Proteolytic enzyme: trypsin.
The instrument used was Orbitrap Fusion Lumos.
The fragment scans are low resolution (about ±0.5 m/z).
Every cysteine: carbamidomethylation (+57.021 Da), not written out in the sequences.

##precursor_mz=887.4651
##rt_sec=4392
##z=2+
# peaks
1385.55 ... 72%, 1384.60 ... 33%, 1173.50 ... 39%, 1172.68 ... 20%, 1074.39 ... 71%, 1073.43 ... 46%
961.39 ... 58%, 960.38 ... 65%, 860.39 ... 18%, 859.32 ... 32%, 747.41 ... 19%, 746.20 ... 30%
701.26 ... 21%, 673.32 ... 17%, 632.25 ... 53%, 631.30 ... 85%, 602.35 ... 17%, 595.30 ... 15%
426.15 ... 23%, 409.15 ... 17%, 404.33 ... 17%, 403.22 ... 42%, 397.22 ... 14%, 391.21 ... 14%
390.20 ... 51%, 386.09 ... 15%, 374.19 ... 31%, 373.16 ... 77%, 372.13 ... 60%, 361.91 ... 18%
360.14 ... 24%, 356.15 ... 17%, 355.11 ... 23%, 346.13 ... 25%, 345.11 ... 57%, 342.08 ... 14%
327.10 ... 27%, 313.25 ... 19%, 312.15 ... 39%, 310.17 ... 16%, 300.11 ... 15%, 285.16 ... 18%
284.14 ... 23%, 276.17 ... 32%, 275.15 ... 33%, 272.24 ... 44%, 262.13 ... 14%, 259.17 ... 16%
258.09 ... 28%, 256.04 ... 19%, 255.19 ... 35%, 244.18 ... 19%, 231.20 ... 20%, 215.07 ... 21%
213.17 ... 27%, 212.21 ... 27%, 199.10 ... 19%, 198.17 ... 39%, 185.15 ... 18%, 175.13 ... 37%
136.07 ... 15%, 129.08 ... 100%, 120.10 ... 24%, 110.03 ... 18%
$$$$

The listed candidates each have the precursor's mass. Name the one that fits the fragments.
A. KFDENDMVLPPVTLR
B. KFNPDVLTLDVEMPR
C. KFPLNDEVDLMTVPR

B fits best. Count of matched b and y ions: 5 for A, 14 for B and 5 for C.

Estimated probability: 0.99
Matched peaks:
- y1, 175.13
- y2, 272.24
- y3, 403.22
- y5, 631.30
- y6, 746.20
- y7, 859.32
- y8, 960.38
- y9, 1073.43
- y10, 1172.68
- y12, 1384.60
- b3, 390.20
- b5, 602.35
- b6, 701.26
- y3-NH3, 386.09
- b2-H2O, 258.09
- b3-H2O, 372.13
- b3-NH3, 373.16
- a6, 673.32
- imm F, 120.10
- b3 M+1, 391.21
- y7 M+1, 860.39